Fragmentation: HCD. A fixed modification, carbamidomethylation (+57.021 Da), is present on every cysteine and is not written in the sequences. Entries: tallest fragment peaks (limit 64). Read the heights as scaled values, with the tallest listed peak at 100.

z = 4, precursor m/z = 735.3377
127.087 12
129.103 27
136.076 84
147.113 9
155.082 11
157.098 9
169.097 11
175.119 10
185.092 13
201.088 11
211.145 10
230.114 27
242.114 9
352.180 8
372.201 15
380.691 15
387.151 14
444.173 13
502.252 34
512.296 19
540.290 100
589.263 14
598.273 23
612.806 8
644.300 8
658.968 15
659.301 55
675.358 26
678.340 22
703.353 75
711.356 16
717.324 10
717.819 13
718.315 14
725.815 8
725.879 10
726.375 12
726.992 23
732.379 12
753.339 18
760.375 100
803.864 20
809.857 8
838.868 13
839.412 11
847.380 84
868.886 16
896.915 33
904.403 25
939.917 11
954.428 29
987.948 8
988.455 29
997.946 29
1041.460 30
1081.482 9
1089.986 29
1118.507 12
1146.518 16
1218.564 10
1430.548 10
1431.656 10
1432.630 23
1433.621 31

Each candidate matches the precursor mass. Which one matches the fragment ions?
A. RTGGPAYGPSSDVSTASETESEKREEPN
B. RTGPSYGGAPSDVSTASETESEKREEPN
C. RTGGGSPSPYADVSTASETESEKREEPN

Option A: RTGGPAYGPSSDVSTASETESEKREEPN.

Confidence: 0.99
Fragment matches: [(540.290, "b6"), (760.375, "b8"), (847.380, "y15^2"), (136.076, "Imm-Y"), (703.353, "b7"), (896.915, "y16^2"), (1041.460, "y19^2"), (1089.986, "y20^2"), (954.428, "y17^2"), (997.946, "y18^2"), (230.114, "y2"), (675.358, "a7"), (598.273, "y16^3"), (726.992, "y20^3"), (803.864, "y14^2"), (512.296, "a6"), (753.339, "y13^2"), (1146.518, "b12"), (372.201, "b4"), (380.691, "b8^2"), (718.315, "y12^2 M+1"), (387.151, "internal-PSSD"), (717.819, "y12^2"), (185.092, "internal-PS"), (838.868, "y15-NH3^2"), (1118.507, "y21^2"), (732.379, "a8"), (127.087, "internal-GP-CO"), (155.082, "internal-GP"), (839.412, "b9-H2O"), (169.097, "internal-PA"), (1218.564, "y10"), (1081.482, "y20-NH3^2"), (242.114, "internal-GPS"), (157.098, "internal-PS-CO"), (352.180, "b7^2"), (644.300, "y5")]